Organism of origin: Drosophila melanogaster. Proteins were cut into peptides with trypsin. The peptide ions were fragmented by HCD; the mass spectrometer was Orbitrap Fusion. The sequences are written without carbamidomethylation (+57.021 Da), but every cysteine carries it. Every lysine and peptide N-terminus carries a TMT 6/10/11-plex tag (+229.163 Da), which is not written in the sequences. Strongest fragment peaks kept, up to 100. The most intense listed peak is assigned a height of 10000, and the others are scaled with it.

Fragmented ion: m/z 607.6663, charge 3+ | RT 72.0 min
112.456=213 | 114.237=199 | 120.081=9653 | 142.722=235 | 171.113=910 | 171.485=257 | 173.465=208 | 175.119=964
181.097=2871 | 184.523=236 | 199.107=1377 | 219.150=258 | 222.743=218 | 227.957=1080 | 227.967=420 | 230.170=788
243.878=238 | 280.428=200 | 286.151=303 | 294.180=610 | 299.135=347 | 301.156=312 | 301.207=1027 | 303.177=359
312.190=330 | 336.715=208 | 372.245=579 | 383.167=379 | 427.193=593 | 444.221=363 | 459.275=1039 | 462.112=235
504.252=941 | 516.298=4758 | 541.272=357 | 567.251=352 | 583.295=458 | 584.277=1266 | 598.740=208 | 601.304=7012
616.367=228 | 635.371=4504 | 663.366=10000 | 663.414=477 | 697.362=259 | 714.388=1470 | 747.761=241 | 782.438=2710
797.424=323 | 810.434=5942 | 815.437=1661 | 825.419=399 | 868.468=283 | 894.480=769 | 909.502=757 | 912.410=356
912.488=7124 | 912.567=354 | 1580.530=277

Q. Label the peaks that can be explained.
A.
m/z 120.08: F immonium
m/z 171.11: internal PT-CO
m/z 175.12: y1
m/z 181.10: internal PT-H2O
m/z 199.11: internal PT
m/z 230.17: whole tag
m/z 286.15: y2-NH3
m/z 294.18: internal PTL-H2O
m/z 299.14: internal PSN
m/z 301.16: y5(2+)
m/z 301.21: b1
m/z 303.18: y2
m/z 312.19: internal PTL
m/z 372.25: b2
m/z 427.19: internal PSNQ
m/z 459.28: b3
m/z 504.25: y4
m/z 516.30: b4
m/z 583.30: y5-H2O
m/z 584.28: y5-NH3
m/z 601.30: y5
m/z 635.37: a5
m/z 663.37: b5
m/z 697.36: y6-NH3
m/z 714.39: y6
m/z 782.44: a6
m/z 797.42: y7-H2O
m/z 810.43: b6
m/z 815.44: y7
m/z 894.48: y8-H2O
m/z 909.50: b7
m/z 912.49: y8

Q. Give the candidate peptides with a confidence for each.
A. {"AASGFFVPTLPSNQR": "secure, 99%"}